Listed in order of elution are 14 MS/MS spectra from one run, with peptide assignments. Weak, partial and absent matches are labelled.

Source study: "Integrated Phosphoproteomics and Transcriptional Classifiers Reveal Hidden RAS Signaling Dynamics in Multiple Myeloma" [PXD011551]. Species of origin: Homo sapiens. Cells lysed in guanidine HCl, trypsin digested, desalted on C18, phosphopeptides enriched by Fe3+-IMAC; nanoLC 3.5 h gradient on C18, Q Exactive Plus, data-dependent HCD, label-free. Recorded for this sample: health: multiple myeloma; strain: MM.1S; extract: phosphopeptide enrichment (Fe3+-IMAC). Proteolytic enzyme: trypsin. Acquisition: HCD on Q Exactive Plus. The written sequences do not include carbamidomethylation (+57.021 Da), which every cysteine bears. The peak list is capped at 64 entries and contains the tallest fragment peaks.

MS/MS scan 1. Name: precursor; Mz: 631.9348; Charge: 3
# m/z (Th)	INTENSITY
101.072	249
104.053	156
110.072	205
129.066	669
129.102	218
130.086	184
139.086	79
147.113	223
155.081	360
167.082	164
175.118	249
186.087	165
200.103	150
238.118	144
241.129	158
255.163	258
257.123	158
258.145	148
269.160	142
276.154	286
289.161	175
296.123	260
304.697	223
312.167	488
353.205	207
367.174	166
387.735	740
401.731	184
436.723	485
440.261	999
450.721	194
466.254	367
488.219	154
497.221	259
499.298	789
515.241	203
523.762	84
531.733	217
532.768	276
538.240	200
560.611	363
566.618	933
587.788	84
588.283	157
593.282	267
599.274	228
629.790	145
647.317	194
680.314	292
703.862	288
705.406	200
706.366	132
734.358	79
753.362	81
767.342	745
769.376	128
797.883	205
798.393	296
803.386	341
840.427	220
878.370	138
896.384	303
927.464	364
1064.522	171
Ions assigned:
- 147.11: y1+
- 276.15: y2+
- 593.28: y5+
- 680.31: y6+
- 767.34: y7+
- 896.38: y8+
- 497.22: y9++
- 538.24: b4+
- 734.36: b6+
- 129.10: y1-H2O+
- 130.09: y1-NH3+
- 258.15: y2-H2O+
- 878.37: y8-H2O+
- 488.22: y9-H2O++
- 531.73: y10-H3PO4++
- 629.79: y12-H3PO4++
- 440.26: b4-H3PO4+
- 269.16: b5-H3PO4++
- 803.39: b7-H3PO4+
- 450.72: b8-H3PO4++
- 515.24: b9-H3PO4++
- 706.37: a6+
- 599.27: precursor-H3PO4+++
Rank 1: SRLT[Phospho]PVS[Phospho]PESSSTEEK - 65% / S[Phospho]RLTPVS[Phospho]PESSSTEEK - 30%
The doubt is over which residue is modified.

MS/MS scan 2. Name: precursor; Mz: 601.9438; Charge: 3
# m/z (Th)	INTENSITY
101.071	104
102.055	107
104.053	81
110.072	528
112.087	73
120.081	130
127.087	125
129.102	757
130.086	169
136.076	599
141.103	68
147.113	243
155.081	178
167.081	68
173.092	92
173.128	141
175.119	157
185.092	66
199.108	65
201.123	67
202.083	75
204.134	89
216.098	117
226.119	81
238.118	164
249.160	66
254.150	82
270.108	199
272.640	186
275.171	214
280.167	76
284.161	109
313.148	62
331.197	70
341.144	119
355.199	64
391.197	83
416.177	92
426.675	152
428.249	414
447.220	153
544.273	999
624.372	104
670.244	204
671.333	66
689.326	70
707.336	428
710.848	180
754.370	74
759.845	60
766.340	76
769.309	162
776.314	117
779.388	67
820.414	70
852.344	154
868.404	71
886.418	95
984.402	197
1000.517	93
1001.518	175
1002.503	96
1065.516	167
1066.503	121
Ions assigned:
- 147.11: y1+
- 204.13: y2+
- 275.17: y3+
- 447.22: y5+
- 544.27: y6+
- 272.64: y6++
- 707.34: y7+
- 820.41: y8+
- 670.24: b6+
- 769.31: b7+
- 984.40: b9+
- 129.10: y1-H2O+
- 130.09: y1-NH3+
- 689.33: y7-H2O+
- 671.33: b7-H3PO4+
- 852.34: b8-H2O+
- 426.68: b8-H2O++
- 886.42: b9-H3PO4+
- 127.09: internal-PG-CO
- 155.08: internal-PG
- 173.13: internal-VT-CO
- 201.12: internal-VT
- 216.10: internal-TN
- 270.11: internal-PGD
- 341.14: internal-PGDA
- 391.20: internal-NIY
- 428.25: internal-VTNI
- 136.08: Y immonium
Rank 1: KTS[Phospho]ASDVTNIYPGDAGK - 45% / KTSAS[Phospho]DVTNIYPGDAGK - 35% / KT[Phospho]SASDVTNIYPGDAGK - 20%
The doubt is over which residue is modified.

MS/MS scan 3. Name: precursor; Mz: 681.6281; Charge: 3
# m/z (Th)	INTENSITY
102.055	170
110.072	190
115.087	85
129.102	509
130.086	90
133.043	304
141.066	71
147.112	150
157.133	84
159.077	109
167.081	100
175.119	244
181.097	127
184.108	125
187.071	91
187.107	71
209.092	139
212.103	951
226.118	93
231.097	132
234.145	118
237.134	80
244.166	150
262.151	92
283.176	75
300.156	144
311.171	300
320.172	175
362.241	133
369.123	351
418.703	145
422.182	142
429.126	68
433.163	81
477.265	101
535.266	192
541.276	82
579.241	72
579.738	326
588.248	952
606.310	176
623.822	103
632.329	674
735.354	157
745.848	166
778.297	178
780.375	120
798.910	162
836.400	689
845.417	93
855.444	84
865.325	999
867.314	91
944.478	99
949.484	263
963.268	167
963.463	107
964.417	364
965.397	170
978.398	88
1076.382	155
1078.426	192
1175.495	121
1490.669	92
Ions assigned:
- 147.11: y1+
- 234.15: y2+
- 362.24: y3+
- 477.27: y4+
- 606.31: y5+
- 735.35: y6+
- 836.40: y7+
- 418.70: y7++
- 949.48: y8+
- 226.12: b2+
- 129.10: y1-H2O+
- 130.09: y1-NH3+
- 623.82: y11-H3PO4++
- 780.38: y14-H3PO4++
- 209.09: b2-NH3+
- 369.12: b3-NH3+
- 1076.38: b9-H2O+
- 102.06: E immonium
- 133.04: C(cam) immonium
Rank 1: QPCPSES[Phospho]DIITEEDKSK - 70% / QPCPS[Phospho]ESDIITEEDKSK - 25%
The doubt is over which residue is modified.

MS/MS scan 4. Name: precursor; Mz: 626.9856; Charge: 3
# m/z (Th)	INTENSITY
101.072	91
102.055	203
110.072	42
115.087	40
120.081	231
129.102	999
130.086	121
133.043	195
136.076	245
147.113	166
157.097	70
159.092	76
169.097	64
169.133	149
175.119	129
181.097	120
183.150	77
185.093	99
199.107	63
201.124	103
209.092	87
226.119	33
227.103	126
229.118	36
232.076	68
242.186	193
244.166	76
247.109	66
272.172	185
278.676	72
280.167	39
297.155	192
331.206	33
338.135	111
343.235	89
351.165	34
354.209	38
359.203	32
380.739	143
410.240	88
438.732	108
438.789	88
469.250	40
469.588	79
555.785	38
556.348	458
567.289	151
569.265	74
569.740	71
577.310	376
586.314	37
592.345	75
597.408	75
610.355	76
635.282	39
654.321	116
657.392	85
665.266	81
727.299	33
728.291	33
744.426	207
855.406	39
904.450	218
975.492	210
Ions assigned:
- 147.11: y1+
- 556.35: y5+
- 278.68: y5++
- 657.39: y6+
- 744.43: y7+
- 586.31: y11++
- 242.19: b2+
- 343.24: b3+
- 904.45: b8+
- 975.49: b9+
- 129.10: y1-H2O+
- 130.09: y1-NH3+
- 577.31: y11-H2O++
- 610.36: b6-H3PO4+
- 354.21: b7-H3PO4++
- 297.16: internal-PAQ
- 410.24: internal-PAQL
- 101.07: Q immonium
- 133.04: C(cam) immonium
Rank 1: LKTPST[Phospho]PVACSTPAQLK - 60% / LKTPS[Phospho]TPVACSTPAQLK - 35%
The doubt is over which residue is modified.

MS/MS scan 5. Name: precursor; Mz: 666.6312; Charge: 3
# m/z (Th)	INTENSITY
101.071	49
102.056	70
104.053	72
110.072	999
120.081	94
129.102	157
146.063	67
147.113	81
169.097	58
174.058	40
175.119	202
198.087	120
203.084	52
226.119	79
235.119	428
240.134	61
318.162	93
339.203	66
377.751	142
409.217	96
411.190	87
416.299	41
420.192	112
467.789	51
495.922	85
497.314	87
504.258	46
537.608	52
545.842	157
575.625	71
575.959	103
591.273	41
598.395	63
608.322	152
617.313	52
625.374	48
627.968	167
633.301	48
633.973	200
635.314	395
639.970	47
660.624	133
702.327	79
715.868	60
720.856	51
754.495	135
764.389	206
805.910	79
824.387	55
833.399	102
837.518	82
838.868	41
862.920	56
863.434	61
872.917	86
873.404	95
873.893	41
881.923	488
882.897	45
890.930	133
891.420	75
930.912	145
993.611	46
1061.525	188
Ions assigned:
- 175.12: y1+
- 409.22: y3+
- 635.31: y5+
- 318.16: y5++
- 1061.53: y9+
- 930.91: y15++
- 235.12: b2+
- 833.40: y14-H3PO4++
- 881.92: y15-H3PO4++
- 420.19: b7-H3PO4++
- 633.30: b11-H3PO4++
- 633.97: precursor-H3PO4+++
- 660.62: precursor-H2O+++
- 504.26: internal-PSYR
- 102.06: E immonium
- 110.07: H immonium
- 120.08: F immonium
Rank 1: HPSYRS[Phospho]EPSLEPESFR - 70% / HPS[Phospho]YRSEPSLEPESFR - 15%
The doubt is over which residue is modified.

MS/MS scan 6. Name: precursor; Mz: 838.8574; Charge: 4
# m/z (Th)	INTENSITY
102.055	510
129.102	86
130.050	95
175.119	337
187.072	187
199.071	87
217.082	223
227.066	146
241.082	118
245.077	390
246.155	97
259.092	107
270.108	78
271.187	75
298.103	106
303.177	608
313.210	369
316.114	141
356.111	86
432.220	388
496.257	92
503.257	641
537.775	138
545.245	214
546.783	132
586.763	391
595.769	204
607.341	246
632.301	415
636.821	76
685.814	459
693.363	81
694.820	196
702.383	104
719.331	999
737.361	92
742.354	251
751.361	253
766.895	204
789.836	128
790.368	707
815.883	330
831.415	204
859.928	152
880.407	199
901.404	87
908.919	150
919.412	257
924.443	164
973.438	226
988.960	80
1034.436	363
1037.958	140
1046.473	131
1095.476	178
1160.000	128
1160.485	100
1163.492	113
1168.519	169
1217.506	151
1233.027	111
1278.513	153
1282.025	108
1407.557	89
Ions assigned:
- 175.12: y1+
- 246.16: y2+
- 303.18: y3+
- 432.22: y4+
- 503.26: y5+
- 632.30: y6+
- 719.33: y7+
- 790.37: y8+
- 919.41: y9+
- 1034.44: y10+
- 1163.49: y11+
- 1278.51: y12+
- 1407.56: y13+
- 313.21: b2+
- 545.25: b10++
- 595.77: b11++
- 694.82: b13++
- 751.36: b14++
- 815.88: b15++
- 880.41: b16++
- 908.92: b17++
- 973.44: b18++
- 1037.96: b19++
- 1095.48: b20++
- 1160.00: b21++
- 1217.51: b22++
- 1282.03: b23++
- 901.40: y9-H2O+
- 607.34: b6-H3PO4+
- 496.26: b10-H3PO4++
- 546.78: b11-H3PO4++
- 586.76: b11-H2O++
- 685.81: b13-H2O++
- 742.35: b14-H2O++
- 766.90: b15-H3PO4++
- 831.42: b16-H3PO4++
- 859.93: b17-H3PO4++
- 924.44: b18-H3PO4++
- 988.96: b19-H3PO4++
- 1046.47: b20-H3PO4++
- 1168.52: b22-H3PO4++
- 187.07: internal-GE
- 199.07: internal-SE-H2O
- 217.08: internal-SE
- 227.07: internal-ED-H2O
- 241.08: internal-EE-H2O
- 245.08: internal-ED
- 259.09: internal-EE
- 298.10: internal-EEG-H2O
- 316.11: internal-EEG
- 102.06: E immonium
Rank 1: RRPGAS[Phospho]PTGETPTIEEGEEDEDEASEAEGAR - 95% / RRPGASPT[Phospho]GETPTIEEGEEDEDEASEAEGAR - 5%
The doubt is over which residue is modified.
Backbone bonds with an ion: 21 of 30

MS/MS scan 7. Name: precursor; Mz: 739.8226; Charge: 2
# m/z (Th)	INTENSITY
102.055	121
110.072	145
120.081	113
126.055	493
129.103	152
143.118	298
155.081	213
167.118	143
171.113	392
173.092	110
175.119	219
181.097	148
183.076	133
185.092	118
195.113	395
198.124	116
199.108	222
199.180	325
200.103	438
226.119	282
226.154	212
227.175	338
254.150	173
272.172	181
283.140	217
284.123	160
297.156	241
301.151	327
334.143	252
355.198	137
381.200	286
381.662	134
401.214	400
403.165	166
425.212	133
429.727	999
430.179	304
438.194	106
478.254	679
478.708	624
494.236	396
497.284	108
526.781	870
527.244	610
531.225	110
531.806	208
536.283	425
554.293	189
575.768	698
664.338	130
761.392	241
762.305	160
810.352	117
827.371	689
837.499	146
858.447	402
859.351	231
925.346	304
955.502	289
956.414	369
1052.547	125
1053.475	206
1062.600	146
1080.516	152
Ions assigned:
- 334.14: y3+
- 925.35: y8+
- 200.10: b2+
- 301.15: b3+
- 554.29: b6+
- 403.17: y4-H3PO4+
- 531.23: y5-H3PO4+
- 827.37: y8-H3PO4+
- 1080.52: y11-H3PO4+
- 183.08: b2-NH3+
- 283.14: b3-H2O+
- 284.12: b3-NH3+
- 438.19: b5-NH3+
- 536.28: b6-H2O+
- 254.15: internal-PGV
- 297.16: internal-PAQ
- 355.20: internal-TPGV
- 425.21: internal-PAQQ
Rank 1: QATPGVPAQQS[Phospho]PSM - 90%
Backbone bonds with an ion: 4 of 13

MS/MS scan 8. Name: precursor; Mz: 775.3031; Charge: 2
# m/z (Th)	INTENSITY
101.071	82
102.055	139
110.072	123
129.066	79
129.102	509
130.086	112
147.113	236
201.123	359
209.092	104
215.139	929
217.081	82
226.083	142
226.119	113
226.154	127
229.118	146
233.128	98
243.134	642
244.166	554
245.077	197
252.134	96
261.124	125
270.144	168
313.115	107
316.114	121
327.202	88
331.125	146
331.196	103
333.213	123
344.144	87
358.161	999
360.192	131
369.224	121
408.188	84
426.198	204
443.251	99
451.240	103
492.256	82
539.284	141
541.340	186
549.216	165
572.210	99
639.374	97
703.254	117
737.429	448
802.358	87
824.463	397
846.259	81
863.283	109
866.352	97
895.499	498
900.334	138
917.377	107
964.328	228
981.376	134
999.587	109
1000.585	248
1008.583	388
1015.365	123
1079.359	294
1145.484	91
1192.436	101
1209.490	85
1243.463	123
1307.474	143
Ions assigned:
- 147.11: y1+
- 244.17: y2+
- 572.21: y4+
- 703.25: y5+
- 863.28: y6+
- 964.33: y7+
- 1079.36: y8+
- 1192.44: y9+
- 1307.47: y10+
- 243.13: b2+
- 358.16: b3+
- 129.10: y1-H2O+
- 130.09: y1-NH3+
- 226.15: y2-H2O+
- 327.20: y3-H3PO4+
- 846.26: y6-NH3+
- 866.35: y7-H3PO4+
- 900.33: y7-CH4SO+
- 981.38: y8-H3PO4+
- 1015.37: y8-CH4SO+
- 1209.49: y10-H3PO4+
- 215.14: a2+
- 201.12: internal-DL-CO
- 217.08: internal-DT
- 229.12: internal-DL
- 245.08: internal-ED
- 344.14: internal-DLD
- 102.06: E immonium
Rank 1: LEDLDTCMM[Oxidation]T[Phospho]PK - 75% / LEDLDTCM[Oxidation]MT[Phospho]PK - 25%
The doubt is over which residue is modified.

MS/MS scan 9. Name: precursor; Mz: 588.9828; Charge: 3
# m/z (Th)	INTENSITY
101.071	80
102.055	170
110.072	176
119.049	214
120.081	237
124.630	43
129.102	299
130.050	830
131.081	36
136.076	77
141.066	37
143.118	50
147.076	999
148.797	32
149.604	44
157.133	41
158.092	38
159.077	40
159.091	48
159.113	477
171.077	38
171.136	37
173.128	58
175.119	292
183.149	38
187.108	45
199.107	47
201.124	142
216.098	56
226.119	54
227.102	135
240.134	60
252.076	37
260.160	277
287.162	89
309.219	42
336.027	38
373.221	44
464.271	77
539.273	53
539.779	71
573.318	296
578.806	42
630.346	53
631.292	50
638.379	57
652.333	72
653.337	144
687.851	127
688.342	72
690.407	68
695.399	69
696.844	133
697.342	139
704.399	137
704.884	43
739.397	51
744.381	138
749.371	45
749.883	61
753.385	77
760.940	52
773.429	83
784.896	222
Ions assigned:
- 147.08: y1+
- 260.16: y2+
- 697.34: y12++
- 539.27: b9++
- 653.34: b11++
- 696.84: b12++
- 753.39: b13++
- 130.05: y1-NH3+
- 687.85: b12-H2O++
- 688.34: b12-NH3++
- 704.40: b13-H3PO4++
- 744.38: b13-H2O++
- 760.94: b14-H3PO4++
- 131.08: internal-SA-CO
- 141.07: internal-SA-H2O
- 159.08: internal-SA
- 173.13: internal-SL-CO
- 199.11: internal-PE-CO
- 201.12: internal-SL
- 227.10: internal-PE
- 101.07: Q immonium
- 102.06: E immonium
- 539.78: b9++ isotope
Rank 1: KRSAKPET[Phospho]VIDSLLQ - 70% / KRS[Phospho]AKPETVIDSLLQ - 15% / KRSAKPETVIDS[Phospho]LLQ - 10%
The doubt is over which residue is modified.

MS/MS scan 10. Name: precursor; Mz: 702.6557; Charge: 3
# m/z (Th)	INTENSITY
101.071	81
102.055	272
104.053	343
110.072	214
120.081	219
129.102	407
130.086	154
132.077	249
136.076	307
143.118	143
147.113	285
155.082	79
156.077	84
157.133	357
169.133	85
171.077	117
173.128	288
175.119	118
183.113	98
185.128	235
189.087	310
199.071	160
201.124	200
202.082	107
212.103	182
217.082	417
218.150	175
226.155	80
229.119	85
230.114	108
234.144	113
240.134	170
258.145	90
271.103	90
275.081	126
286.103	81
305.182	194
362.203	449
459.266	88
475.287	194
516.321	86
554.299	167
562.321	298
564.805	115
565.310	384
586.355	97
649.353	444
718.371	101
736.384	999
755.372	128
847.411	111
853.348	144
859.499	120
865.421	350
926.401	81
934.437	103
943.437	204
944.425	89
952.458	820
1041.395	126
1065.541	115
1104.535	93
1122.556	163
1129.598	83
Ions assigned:
- 147.11: y1+
- 218.15: y2+
- 305.18: y3+
- 362.20: y4+
- 475.29: y5+
- 562.32: y6+
- 649.35: y7+
- 736.38: y8+
- 865.42: y9+
- 952.46: y10+
- 1065.54: y11+
- 1122.56: y12+
- 185.13: b2+
- 853.35: b8+
- 129.10: y1-H2O+
- 130.09: y1-NH3+
- 201.12: y2-NH3+
- 718.37: y8-H2O+
- 847.41: y9-H2O+
- 755.37: b8-H3PO4+
- 943.44: b10-H3PO4+
- 157.13: a2+
- 189.09: internal-SE-CO
- 199.07: internal-SE-H2O
- 202.08: internal-SN
- 217.08: internal-SE
- 240.13: internal-GLS-H2O
- 258.15: internal-GLS
- 102.06: E immonium
- 104.05: M immonium
Rank 1: ALSNS[Phospho]VSNMGLSESSSLGSAK - 60% / ALS[Phospho]NSVSNMGLSESSSLGSAK - 25% / ALSNSVS[Phospho]NMGLSESSSLGSAK - 10%
The doubt is over which residue is modified.

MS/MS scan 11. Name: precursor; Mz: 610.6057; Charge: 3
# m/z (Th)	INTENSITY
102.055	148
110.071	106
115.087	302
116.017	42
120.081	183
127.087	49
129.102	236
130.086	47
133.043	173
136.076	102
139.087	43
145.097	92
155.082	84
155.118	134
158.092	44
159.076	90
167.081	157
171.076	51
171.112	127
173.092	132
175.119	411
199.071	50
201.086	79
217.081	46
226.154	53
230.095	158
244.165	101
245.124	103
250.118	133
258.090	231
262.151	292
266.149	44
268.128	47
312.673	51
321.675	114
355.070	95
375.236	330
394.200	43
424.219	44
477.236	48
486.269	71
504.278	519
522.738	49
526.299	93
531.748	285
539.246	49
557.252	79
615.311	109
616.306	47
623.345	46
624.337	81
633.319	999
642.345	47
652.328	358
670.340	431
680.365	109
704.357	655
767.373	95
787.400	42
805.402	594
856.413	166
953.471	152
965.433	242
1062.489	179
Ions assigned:
- 175.12: y1+
- 262.15: y2+
- 375.24: y3+
- 504.28: y4+
- 633.32: y5+
- 704.36: y6+
- 805.40: y7+
- 965.43: y8+
- 1062.49: y9+
- 531.75: y9++
- 171.11: b2+
- 158.09: y1-NH3+
- 245.12: y2-NH3+
- 486.27: y4-H2O+
- 615.31: y5-H2O+
- 787.40: y7-H2O+
- 394.20: y7-H2O++
- 522.74: y9-H2O++
- 557.25: b6-H3PO4+
- 670.34: b7-H3PO4+
- 244.17: a3+
- 145.10: internal-TA-CO
- 155.08: internal-TA-H2O
- 159.08: internal-GT
- 173.09: internal-TA
- 199.07: internal-SE-H2O
- 201.09: internal-AE
- 217.08: internal-SE
- 230.10: internal-PC-CO
- 258.09: internal-PC
- 102.06: E immonium
- 133.04: C(cam) immonium
Rank 1: LGTSES[Phospho]LPCTAEELSR - 60% / LGTS[Phospho]ESLPCTAEELSR - 30% / LGT[Phospho]SESLPCTAEELSR - 10%
The doubt is over which residue is modified.

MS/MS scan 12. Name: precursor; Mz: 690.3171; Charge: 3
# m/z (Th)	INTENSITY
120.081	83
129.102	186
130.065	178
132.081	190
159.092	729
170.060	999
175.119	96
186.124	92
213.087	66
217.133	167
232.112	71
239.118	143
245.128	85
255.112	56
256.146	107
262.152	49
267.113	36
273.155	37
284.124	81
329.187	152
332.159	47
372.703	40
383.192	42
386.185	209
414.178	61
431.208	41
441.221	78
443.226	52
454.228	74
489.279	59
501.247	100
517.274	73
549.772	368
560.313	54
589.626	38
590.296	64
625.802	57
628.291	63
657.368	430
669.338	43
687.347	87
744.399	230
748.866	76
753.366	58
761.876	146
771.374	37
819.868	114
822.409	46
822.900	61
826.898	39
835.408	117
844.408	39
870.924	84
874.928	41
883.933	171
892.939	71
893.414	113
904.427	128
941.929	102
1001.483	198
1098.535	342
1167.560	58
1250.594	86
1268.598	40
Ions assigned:
- 175.12: y1+
- 262.15: y2+
- 489.28: y4+
- 560.31: y5+
- 657.37: y6+
- 329.19: y6++
- 744.40: y7+
- 372.70: y7++
- 904.43: y8+
- 1001.48: y9+
- 501.25: y9++
- 1098.54: y10+
- 549.77: y10++
- 819.87: y15++
- 941.93: y17++
- 628.29: y17+++
- 431.21: b3+
- 245.13: y2-NH3+
- 1167.56: y11-H3PO4+
- 1268.60: y12-H3PO4+
- 844.41: y16-H3PO4++
- 892.94: y17-H3PO4++
- 256.15: a2+
- 186.12: internal-GK
- 273.16: internal-SGK
- 332.16: internal-PFS
- 517.27: internal-PFSGK
- 120.08: F immonium
- 159.09: W immonium
Rank 1: WPFSGKTS[Phospho]PPCSPANLSR - 95%
Backbone bonds with an ion: 11 of 17

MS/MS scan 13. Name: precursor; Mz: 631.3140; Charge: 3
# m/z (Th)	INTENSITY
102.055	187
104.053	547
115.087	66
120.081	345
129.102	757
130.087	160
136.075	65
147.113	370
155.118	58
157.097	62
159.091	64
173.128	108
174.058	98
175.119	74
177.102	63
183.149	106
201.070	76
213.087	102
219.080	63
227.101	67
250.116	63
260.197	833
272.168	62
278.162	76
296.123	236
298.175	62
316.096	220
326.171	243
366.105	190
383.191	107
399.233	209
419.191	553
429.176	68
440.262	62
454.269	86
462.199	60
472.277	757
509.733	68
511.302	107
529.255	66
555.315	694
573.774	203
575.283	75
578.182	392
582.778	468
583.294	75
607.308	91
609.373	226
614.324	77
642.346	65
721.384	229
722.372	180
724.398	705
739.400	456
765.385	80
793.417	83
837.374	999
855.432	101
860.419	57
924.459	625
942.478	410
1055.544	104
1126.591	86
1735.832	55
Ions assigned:
- 147.11: y1+
- 260.20: y2+
- 472.28: y4+
- 837.37: y7+
- 419.19: y7++
- 399.23: b5+
- 609.37: b7+
- 724.40: b8+
- 855.43: b9+
- 942.48: b10+
- 1055.54: b11+
- 129.10: y1-H2O+
- 130.09: y1-NH3+
- 454.27: y4-H2O+
- 555.32: y5-H3PO4+
- 278.16: y5-H3PO4++
- 642.35: y6-H3PO4+
- 739.40: y7-H3PO4+
- 924.46: b10-H2O+
- 201.07: internal-MS-H2O
- 213.09: internal-PD
- 219.08: internal-MS
- 298.18: internal-SLP
- 326.17: internal-PLD
- 366.11: internal-PST[Phospho]
- 383.19: internal-GPLD
- 578.18: internal-PST[Phospho]PD
- 104.05: M immonium
Rank 1: KAAAGPLDMSLPST[Phospho]PDIK - 95%
Backbone bonds with an ion: 9 of 17

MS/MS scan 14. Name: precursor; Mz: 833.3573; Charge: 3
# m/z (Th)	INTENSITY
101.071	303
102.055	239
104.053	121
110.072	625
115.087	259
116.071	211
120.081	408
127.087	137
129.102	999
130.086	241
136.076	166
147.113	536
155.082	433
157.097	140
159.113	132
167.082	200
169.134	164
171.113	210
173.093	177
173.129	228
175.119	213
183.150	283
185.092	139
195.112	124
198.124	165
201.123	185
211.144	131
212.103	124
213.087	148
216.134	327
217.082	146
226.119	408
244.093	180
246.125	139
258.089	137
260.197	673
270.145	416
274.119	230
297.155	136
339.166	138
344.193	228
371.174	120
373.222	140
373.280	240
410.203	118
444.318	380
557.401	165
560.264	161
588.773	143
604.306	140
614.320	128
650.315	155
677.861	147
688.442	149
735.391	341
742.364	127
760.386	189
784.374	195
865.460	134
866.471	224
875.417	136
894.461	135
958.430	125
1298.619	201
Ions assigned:
- 147.11: y1+
- 260.20: y2+
- 373.28: y3+
- 444.32: y4+
- 557.40: y5+
- 688.44: y6+
- 216.13: b2+
- 344.19: b3+
- 560.26: b5+
- 760.39: b7+
- 875.42: b8+
- 129.10: y1-H2O+
- 130.09: y1-NH3+
- 198.12: b2-H2O+
- 101.07: Q immonium
- 102.06: E immonium
- 104.05: M immonium
Rank 1: SKQSETVDQNS[Phospho]DS[Phospho]DEMLAILK - 90%
Backbone bonds with an ion: 11 of 20